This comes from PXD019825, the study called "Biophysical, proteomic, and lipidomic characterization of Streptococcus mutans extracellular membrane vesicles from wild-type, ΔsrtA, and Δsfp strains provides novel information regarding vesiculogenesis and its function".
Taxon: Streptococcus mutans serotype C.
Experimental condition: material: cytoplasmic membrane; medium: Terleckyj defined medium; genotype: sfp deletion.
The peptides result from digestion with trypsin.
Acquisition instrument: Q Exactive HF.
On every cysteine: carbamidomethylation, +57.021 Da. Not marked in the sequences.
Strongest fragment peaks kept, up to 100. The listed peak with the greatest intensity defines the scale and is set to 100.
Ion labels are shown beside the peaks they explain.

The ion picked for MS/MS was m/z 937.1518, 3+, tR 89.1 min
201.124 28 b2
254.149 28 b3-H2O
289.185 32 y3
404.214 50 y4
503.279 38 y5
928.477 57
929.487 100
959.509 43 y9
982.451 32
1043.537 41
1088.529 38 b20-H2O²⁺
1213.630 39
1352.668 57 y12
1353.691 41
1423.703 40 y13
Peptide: LSANTESTNILNKATYESQQLVDAAK (0.90)
Modified residues: none; Calculated monoisotopic mass: 2808.4141 Da; Precursor mass error: +6.9 ppm; Explained intensity: 53%; Bonds covered: 7 of 25; Source protein: DivIVA domain-containing protein (IGS65_005155, A0AAX1K0I7); Protein positions: 83-108; Measured neutral mass: 2808.434 Da